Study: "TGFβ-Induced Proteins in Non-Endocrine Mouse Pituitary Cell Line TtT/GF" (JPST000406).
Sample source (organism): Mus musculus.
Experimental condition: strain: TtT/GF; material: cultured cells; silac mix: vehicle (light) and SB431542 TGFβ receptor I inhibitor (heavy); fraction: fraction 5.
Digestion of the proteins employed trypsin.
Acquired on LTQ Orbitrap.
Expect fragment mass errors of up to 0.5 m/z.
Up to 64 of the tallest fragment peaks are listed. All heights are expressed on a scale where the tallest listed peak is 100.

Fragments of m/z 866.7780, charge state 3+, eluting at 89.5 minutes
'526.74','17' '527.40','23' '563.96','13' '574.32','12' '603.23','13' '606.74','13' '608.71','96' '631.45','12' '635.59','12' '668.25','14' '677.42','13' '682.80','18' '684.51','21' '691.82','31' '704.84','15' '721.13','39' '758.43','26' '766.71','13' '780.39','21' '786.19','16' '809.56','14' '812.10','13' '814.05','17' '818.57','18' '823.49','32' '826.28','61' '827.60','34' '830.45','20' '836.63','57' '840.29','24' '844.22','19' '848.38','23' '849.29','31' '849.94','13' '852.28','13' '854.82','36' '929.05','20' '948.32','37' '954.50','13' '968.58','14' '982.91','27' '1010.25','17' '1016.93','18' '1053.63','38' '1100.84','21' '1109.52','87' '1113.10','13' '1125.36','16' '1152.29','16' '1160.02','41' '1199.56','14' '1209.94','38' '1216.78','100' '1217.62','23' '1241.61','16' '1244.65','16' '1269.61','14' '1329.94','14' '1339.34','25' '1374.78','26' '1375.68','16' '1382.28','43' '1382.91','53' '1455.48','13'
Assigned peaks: y(11) = 1216.78; y(12) +L = 1329.94; b(9) = 954.50; b(10) +V = 1053.63; b(10) 2+ = 527.40; b(12) +SE = 1269.61; b(12) 2+ = 635.59; b(13) +L = 1382.91; b(13) 2+ = 691.82; b(16) 2+ +PGN = 826.28; b(20) 2+ = 1016.93; b(21) 2+ +W = 1109.52; b(22) 2+ +T = 1160.02; b(23) 2+ +V = 1209.94; b(21)-H2O 2+ = 1100.84; y(11) iso1 = 1217.62
Call: HGLEVSEMAVSELPGNPNAVWTVR(+6.02)
Certainty: 0.90
Mods: a heavy SILAC label on R24 | Calculated monoisotopic mass: 2597.3004 Da | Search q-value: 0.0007 | Precursor neutral mass: 2597.312 Da